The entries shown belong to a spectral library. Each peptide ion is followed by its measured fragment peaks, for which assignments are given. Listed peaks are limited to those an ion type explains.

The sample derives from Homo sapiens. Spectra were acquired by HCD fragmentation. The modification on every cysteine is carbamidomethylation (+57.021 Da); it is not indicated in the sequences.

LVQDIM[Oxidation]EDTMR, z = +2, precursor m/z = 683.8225
175.119	0.210 [y1]
185.165	1.000 [a2]
213.159	0.302 [b2]
228.133	0.106 [VQ internal]
244.093	0.259 [QD internal]
306.158	0.038 [y2]
341.218	0.056 [b3]
357.175	0.039 [QDI internal]
399.659	0.091 [y6 2+]
407.207	0.262 [y3]
456.196	0.047 [y7 2+]
522.235	0.157 [y4]
568.739	0.511 [y9-H2O 2+]
651.274	0.299 [y5]
734.314	0.230 [y6-CH4SO]
798.307	0.323 [y6]
847.399	0.153 [y7-CH4SO]
911.395	0.228 [y7]
962.424	0.274 [y8-CH4SO]
1026.418	0.313 [y8]
1090.479	0.326 [y9-CH4SO]
1137.457	0.114 [y9-NH3]
1154.472	0.248 [y9]
Probability correct: 99%

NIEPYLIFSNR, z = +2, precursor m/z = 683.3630
120.081	0.271 [F immonium]
136.075	0.170 [Y immonium]
175.119	0.083 [y1]
200.139	1.000 [a2]
211.107	0.097 [b2-NH3]
215.138	0.054 [IE-CO internal]
225.123	0.033 [IE-H2O internal]
228.134	0.490 [b2]
233.128	0.082 [PY-CO internal]
243.132	0.071 [IE internal]
261.123	0.100 [PY internal]
289.161	0.026 [y2]
340.149	0.063 [b3-NH3]
357.176	0.180 [b3]
374.208	0.081 [PYL internal]
376.192	0.063 [y3]
505.277	0.044 [y8 2+]
523.262	0.238 [y4]
636.345	0.223 [y5]
749.431	0.140 [y6]
912.491	0.073 [y7]
992.518	0.046 [y8-NH3]
1009.544	0.975 [y8]
1120.572	0.046 [y9-H2O]
1138.588	0.303 [y9]
Probability correct: 99%